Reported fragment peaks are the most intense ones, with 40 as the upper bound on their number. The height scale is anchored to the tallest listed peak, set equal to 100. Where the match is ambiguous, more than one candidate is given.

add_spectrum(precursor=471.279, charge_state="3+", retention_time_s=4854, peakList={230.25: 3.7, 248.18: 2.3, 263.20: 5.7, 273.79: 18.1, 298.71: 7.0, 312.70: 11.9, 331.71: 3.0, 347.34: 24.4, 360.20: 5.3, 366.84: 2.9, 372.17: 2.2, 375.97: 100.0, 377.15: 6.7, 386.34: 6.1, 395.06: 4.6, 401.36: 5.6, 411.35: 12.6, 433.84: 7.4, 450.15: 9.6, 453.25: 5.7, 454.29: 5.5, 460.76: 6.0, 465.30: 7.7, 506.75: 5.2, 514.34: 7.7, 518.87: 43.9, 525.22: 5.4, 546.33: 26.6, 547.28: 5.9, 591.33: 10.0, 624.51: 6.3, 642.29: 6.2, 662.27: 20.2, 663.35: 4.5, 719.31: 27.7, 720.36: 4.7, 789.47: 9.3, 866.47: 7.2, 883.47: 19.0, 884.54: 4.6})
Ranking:
1. (+229.16)-MMVAGFK(+42.01)K(+229.16) (secure)
PTMs: a TMT 6/10/11-plex tag on the N-terminus, acetylation on K7 and a TMT 6/10/11-plex tag on K8 | Elemental formula: C59[13C]8H112N12[15N]2O14S2 | Calculated monoisotopic mass: 1410.8133 Da | Share of listed intensity explained: 68% | Bond coverage: 6 of 7 | From protein: Heterogeneous nuclear ribonucleoprotein U (HNRNPU, Q00839) | Neutral mass: 1410.815 Da
Peak labels: 273.79 is y2++ | 331.71 is b4++ | 347.34 is y3++ | 360.20 is b5++ | 375.97 is y4++ | 411.35 is y5++ | 433.84 is b6++ | 460.76 is y6++ | 518.87 is b7++ | 546.33 is y2 | 547.28 is y2 M+1 | 591.33 is b3 | 662.27 is b4 | 663.35 is b4 M+1 | 719.31 is b5 | 720.36 is b5 M+1 | 866.47 is b6

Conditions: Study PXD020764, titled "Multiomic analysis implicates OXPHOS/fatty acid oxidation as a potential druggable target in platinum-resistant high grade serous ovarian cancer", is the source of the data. The sample derives from Homo sapiens. The sample: material: cells; health: high grade serous ovarian cancer; extract: acetyl-lysine peptide enrichment (acetylome); multiplexed conditions: cell line pairs (platinum-sensitive and resistant), carboplatin 8 h, 24 h or vehicle, plus bridge channel. For digestion, trypsin was used. Fragmentation was carried out by CID, with Orbitrap Fusion as the instrument. MS2 resolution: low (0.5 m/z tolerance).